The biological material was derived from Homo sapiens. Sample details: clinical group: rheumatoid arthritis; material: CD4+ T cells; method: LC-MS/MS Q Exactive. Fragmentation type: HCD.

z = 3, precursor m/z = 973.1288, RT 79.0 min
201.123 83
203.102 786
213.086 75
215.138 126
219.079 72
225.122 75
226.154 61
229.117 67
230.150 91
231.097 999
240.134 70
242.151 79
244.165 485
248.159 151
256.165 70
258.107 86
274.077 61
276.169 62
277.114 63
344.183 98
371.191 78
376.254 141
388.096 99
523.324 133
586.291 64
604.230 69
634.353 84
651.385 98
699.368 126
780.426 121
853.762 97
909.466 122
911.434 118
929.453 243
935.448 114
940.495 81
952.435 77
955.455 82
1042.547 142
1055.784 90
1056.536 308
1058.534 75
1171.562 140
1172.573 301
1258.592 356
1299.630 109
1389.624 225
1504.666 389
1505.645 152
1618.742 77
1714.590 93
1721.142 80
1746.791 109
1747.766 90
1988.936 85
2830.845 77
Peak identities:
201.123: internal LD-CO
203.102: a2+
213.086: b2-H2O+
219.079: internal MS
229.117: internal LD
230.150: y2-H2O+
231.097: b2+
242.151: internal LQ
248.159: y2+
258.107: internal QE
276.169: internal FK
344.183: b3+
371.191: internal LQE
376.254: y3+
523.324: y4+
586.291: y9++
634.353: y5-NH3+
651.385: y5+
780.426: y6+
909.466: y7+
911.434: b8-H2O+
929.453: b8+
1042.547: b9+
1056.536: y8+
1171.562: y9+
1172.573: y19++
1258.592: y10+
1299.630: b11+
1389.624: y11+
1504.666: y12+
1746.791: y14+
Hits:
  TELNDEKVLQELDMSDFEEQFKTK via the M+1 peak (probable)
Mods: none; Elemental formula: C126H198N30O47S; Theoretical neutral mass: 2915.3746 Da; Share of listed intensity explained: 70%; Backbone bonds with an ion: 18 of 23; Source protein: Formin-like protein 1 (FMNL1, O95466); Observed mass: 2916.365 Da (M+1 peak)